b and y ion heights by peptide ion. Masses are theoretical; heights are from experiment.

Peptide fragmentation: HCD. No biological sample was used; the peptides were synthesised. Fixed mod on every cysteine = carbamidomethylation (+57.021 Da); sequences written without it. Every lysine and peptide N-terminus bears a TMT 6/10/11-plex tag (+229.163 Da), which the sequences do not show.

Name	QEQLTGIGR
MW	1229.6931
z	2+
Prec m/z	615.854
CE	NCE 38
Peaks
* 175.119	73 = y1
* 232.140	18 = y2
* 345.224	7 = y3
* 358.229	57 = b1
* 402.246	22 = y4
* 487.271	49 = b2
* 503.294	20 = y5
* 615.330	100 = b3
* 728.414	36 = b4
* 744.436	34 = y7
* 829.462	23 = b5
* 873.479	31 = y8
* 886.483	53 = b6
* 999.567	11 = b7
* 1056.589	18 = b8
$$$$

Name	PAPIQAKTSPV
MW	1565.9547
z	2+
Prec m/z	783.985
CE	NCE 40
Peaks
* 118.086	8 = y1
* 215.139	20 = y2
* 327.223	7 = b1
* 398.260	100 = b2
* 582.879	30 = b7 2+
* 608.397	22 = b4
* 633.403	35 = b8 2+
* 676.919	35 = b9 2+
* 725.445	17 = b10 2+
* 736.456	33 = b5
* 760.477	20 = y5
* 807.493	15 = b6
* 831.514	20 = y6
* 959.572	17 = y7
* 1169.709	33 = y9
* 1240.746	8 = y10
$$$$

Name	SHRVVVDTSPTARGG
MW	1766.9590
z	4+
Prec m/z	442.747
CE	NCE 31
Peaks
* 270.171	2 = b5 3+
* 279.653	42 = y6 2+
* 289.162	2 = y3
* 303.194	1 = b6 3+
* 305.685	3 = b3 2+
* 341.536	8 = b7 3+
* 355.219	3 = b4 2+
* 360.199	17 = y4
* 375.219	2 = b8 3+
* 404.753	16 = b5 2+
* 454.287	17 = b6 2+
* 461.247	42 = y5
* 511.801	100 = b7 2+
* 558.299	72 = y6
* 562.325	49 = b8 2+
* 605.841	27 = b9 2+
* 645.331	3 = y7
$$$$

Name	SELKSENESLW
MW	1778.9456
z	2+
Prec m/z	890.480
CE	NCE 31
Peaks
* 205.097	3 = y1
* 317.202	3 = b1
* 318.181	2 = y2
* 446.245	6 = b2
* 502.313	3 = b5 2+
* 559.329	3 = b3
* 566.834	12 = b6 2+
* 623.856	11 = b7 2+
* 688.377	48 = b8 2+
* 731.893	100 = b9 2+
* 732.383	30 = y10 2+
* 788.435	77 = b10 2+
* 916.587	4 = b4
* 1003.619	1 = b5
* 1132.661	4 = b6
* 1221.631	5 = y8
* 1246.704	2 = b7
* 1334.715	5 = y9
* 1375.747	4 = b8
* 1462.779	3 = b9
* 1463.758	4 = y10
* 1575.863	1 = b10
$$$$

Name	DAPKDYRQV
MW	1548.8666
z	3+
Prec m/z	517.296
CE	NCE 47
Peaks
* 118.086	4 = y1
* 246.145	5 = y2
* 345.197	62 = b1
* 402.246	5 = y3
* 416.234	46 = b2
* 435.776	21 = b4 2+
* 493.290	100 = b5 2+
* 513.287	3 = b3
* 519.301	1 = y6 2+
* 565.309	73 = y4
* 567.827	3 = y7 2+
* 574.821	8 = b6 2+
* 603.346	7 = y8 2+
* 652.872	1 = b7 2+
* 680.336	4 = y5
$$$$

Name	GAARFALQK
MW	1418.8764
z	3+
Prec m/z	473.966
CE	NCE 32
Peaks
* 120.081	28 = immonium F
* 252.671	3 = y2 2+
* 293.187	36 = b4 2+
* 309.213	6 = y3 2+
* 366.721	8 = b5 2+
* 376.276	100 = y1
* 402.240	8 = b6 2+
* 429.266	14 = b3
* 458.782	8 = b7 2+
* 504.334	61 = y2
* 522.811	11 = b8 2+
* 567.353	6 = y8 2+
* 617.418	28 = y3
* 688.456	11 = y4
* 732.435	3 = b5
* 835.524	8 = y5
$$$$